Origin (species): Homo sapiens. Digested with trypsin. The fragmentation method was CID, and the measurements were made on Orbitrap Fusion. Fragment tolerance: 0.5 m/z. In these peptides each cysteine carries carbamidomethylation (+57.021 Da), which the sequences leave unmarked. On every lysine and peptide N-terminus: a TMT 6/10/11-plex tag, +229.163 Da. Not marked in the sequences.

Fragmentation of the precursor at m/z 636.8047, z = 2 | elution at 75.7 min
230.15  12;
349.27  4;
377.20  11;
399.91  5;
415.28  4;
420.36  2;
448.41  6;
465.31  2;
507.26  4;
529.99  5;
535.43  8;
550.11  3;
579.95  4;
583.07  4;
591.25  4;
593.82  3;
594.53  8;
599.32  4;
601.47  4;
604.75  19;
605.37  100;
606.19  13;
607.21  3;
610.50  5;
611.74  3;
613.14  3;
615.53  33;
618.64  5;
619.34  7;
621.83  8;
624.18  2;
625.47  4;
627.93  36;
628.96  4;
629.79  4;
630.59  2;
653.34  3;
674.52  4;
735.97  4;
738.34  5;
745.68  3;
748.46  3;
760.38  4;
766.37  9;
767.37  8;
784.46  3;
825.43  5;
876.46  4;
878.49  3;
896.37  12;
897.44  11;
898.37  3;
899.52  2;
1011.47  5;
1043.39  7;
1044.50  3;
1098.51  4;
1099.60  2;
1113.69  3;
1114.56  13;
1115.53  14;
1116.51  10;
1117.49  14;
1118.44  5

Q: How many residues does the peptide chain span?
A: 9 residues in total.

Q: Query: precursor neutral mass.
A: Neutral mass: 1271.595 Da; formula: (m/z − 1.00728) × 2.

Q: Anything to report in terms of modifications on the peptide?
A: None.

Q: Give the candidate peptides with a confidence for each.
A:
1. FASACMNSR (confidence 99%)

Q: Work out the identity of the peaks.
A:
738.34,y6
825.43,y7 +S
896.37,y8 +A
377.20,b1 +F
448.41,b2 +A
535.43,b3 +S
766.37,b5 +AC
897.44,b6 +M
1011.47,b7 +N
1098.51,b8 +S
748.46,b5-H2O
349.27,a1
420.36,a2
627.93,prec-H2O²⁺
898.37,b6 M+1
1099.60,b8 M+1

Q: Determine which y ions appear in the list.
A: y6, y7 and y8.

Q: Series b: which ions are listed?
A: b1, b2, b3, b5, b6, b7 and b8.

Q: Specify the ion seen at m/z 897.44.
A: Peak at m/z 897.44, assigned b6: the first 6 residues (FASACM), charge 1+.